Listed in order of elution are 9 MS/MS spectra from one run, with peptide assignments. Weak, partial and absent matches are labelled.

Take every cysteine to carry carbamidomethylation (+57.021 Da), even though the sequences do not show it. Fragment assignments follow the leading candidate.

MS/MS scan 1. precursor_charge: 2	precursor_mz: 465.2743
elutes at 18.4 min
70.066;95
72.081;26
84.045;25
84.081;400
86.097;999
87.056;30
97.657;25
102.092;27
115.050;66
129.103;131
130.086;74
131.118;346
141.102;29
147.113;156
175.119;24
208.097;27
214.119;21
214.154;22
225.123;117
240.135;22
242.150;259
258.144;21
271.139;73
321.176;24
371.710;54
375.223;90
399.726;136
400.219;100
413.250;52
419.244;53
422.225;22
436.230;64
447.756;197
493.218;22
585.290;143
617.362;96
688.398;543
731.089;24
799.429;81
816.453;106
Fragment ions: 72.081 is V immonium, 84.045 is E-H2O immonium, 84.081 is K-NH3 immonium, 86.097 is L/I immonium, 129.103 is y(1)-H2O, 130.086 is y(1)-NH3, 147.113 is y(1), 214.154 is a(2), 225.123 is b(2)-NH3, 242.150 is b(2), 258.144 is y(2)-H2O, 375.223 is y(3), 399.726 is y(6)-H2O²⁺, 400.219 is y(6)-NH3²⁺, 413.250 is AK(gg)V internal, 617.362 is y(4), 688.398 is y(5), 799.429 is y(6)-NH3, 816.453 is y(6)
Rank 1: LQAK(gg)VEK (prob. 95%)
Calculated monoisotopic mass: 928.5342 Da | Mass error: -0.1 ppm | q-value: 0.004

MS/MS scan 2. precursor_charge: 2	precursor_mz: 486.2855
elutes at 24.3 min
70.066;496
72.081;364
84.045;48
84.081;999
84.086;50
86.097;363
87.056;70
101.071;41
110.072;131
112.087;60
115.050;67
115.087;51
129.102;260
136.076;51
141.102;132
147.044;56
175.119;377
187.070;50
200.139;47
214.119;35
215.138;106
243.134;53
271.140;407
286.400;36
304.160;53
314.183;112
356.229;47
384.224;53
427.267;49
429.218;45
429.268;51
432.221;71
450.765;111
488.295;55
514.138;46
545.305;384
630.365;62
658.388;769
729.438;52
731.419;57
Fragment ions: 84.045 is E-H2O immonium, 86.097 is L/I immonium, 101.071 is Q immonium, 112.087 is R-NH3 immonium, 175.119 is y(1), 304.160 is y(2), 314.183 is b(2), 427.267 is b(3), 432.221 is y(3), 450.765 is y(6)²⁺, 545.305 is y(4), 658.388 is y(5)
Rank 1: AK(gg)ILQER (prob. 45%); else AK(gg)LLQER (prob. 45%)
The I/L forms fit the peaks equally well.

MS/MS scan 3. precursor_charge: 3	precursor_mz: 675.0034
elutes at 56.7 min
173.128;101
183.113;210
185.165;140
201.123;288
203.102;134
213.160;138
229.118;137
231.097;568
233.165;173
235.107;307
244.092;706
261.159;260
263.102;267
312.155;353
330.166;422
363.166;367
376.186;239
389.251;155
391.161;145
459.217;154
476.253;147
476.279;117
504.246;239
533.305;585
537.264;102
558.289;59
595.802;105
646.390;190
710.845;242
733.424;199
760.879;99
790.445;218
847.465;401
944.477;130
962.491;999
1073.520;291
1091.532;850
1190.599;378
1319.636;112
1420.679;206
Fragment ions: nothing assigned
Rank 1: unidentified

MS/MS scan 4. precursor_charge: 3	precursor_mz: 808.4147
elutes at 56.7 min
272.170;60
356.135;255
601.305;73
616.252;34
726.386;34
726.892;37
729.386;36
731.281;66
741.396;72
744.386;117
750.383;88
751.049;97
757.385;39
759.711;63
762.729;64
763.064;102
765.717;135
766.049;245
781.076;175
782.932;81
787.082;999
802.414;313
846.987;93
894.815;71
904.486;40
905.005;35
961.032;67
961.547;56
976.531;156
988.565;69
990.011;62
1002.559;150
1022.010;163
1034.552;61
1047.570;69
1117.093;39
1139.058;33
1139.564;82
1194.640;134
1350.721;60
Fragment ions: nothing assigned
Rank 1: unidentified

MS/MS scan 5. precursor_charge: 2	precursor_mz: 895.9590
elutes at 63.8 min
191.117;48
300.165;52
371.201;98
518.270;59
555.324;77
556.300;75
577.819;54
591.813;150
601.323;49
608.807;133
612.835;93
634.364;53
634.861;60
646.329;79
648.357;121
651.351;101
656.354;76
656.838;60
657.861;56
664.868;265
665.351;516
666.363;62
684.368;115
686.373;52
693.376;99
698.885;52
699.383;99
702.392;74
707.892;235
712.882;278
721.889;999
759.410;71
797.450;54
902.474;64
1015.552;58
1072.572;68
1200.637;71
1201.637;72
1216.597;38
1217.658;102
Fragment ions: nothing assigned
Rank 1: not identified

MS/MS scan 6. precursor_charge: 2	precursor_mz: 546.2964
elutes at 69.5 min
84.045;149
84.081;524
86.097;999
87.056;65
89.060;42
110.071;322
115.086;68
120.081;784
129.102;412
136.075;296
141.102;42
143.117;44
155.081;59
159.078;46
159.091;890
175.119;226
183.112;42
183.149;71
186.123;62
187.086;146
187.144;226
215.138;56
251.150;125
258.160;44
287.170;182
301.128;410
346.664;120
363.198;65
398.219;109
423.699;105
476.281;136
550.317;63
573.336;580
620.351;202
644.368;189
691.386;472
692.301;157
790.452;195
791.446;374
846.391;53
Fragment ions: nothing assigned
Rank 1: no confident match

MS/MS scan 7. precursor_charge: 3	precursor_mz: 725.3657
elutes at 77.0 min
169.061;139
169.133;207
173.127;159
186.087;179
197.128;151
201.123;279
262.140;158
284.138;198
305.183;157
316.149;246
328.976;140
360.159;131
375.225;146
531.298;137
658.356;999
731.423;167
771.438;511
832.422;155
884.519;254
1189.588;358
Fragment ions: 169.133 is a(2), 197.128 is b(2), 262.140 is y(2), 284.138 is PW internal, 375.225 is y(3), 658.356 is y(5), 771.438 is y(6), 884.519 is y(7)
Rank 1: VPVNDSFCEK(gg)ILPWLDK (prob. 90%)
Calculated monoisotopic mass: 2173.0878 Da | Mass error: -5.7 ppm | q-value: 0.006

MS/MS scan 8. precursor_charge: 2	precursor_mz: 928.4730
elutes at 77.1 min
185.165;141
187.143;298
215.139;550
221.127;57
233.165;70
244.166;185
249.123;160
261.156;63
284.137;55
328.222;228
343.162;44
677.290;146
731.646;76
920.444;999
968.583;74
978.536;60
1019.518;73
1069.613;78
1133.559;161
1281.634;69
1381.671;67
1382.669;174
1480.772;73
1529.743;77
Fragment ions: nothing assigned
Rank 1: none found

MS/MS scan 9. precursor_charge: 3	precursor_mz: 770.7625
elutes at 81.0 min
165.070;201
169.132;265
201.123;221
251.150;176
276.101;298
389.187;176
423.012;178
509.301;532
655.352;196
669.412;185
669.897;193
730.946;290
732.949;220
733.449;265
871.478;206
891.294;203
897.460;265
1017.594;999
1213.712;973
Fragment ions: 201.123 is y(4)-NH3²⁺, 251.150 is b(2), 509.301 is y(9)²⁺, 655.352 is b(6), 897.460 is b(8), 1017.594 is y(9), 1213.712 is y(11)
Rank 1: IHGFTVNQVTPVPELFLTAVK (prob. 90%)
Calculated monoisotopic mass: 2309.2784 Da | Mass error: -5.5 ppm | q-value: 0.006

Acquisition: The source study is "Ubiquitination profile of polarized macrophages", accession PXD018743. The sample originates from Mus musculus. The study profiles protein ubiquitination in mouse macrophages polarized by different stimuli. Macrophages treated with PBS (control), LPS (pro-inflammatory) or IL-4 (alternative stimulation) were subjected to ubiquitin-remnant (K-ε-GG) peptide enrichment and label-free LC-MS/MS, one run per condition. The sample: material: macrophages; treatment: vehicle (PBS); extract: K-ε-GG ubiquitin remnant peptide enrichment. Proteolysis: trypsin. The fragmentation method was HCD, and the measurements were made on Q Exactive.